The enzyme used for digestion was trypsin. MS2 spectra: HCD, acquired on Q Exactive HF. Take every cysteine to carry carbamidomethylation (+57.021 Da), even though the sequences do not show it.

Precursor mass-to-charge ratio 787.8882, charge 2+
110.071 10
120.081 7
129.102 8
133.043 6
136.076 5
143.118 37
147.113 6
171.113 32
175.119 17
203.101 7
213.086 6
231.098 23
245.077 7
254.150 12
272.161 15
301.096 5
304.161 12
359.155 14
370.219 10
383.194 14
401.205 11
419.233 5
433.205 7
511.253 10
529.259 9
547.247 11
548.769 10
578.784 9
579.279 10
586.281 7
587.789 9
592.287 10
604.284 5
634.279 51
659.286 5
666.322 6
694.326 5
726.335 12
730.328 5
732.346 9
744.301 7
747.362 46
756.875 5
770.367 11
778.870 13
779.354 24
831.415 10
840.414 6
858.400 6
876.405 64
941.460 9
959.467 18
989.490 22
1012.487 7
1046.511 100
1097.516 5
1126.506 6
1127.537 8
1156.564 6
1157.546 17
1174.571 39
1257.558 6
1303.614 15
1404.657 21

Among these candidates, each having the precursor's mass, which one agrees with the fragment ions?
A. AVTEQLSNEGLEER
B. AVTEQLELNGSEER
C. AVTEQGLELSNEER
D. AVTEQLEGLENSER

Chosen: C (AVTEQGLELSNEER). b and y ions with a match: 13 for A, 12 for B, 18 for C and 13 for D.

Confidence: 99%
Assigned peaks: 143.118 = a2, 171.113 = b2, 175.119 = y1, 203.101 = int(TE-CO), 213.086 = int(TE-H2O), 231.098 = int(TE), 254.150 = b3-H2O, 272.161 = b3, 304.161 = y2, 359.155 = int(TEQ), 383.194 = b4-H2O, 401.205 = b4, 433.205 = y3, 511.253 = b5-H2O, 529.259 = b5, 547.247 = y4, 578.784 = y10-H2O++, 579.279 = y10-NH3++, 586.281 = b6, 587.789 = y10++, 634.279 = y5, 694.326 = y12-NH3++, 747.362 = y6, 858.400 = y7-H2O, 876.405 = y7, 989.490 = y8, 1046.511 = y9, 1156.564 = y10-H2O, 1157.546 = y10-NH3, 1174.571 = y10, 1303.614 = y11, 1404.657 = y12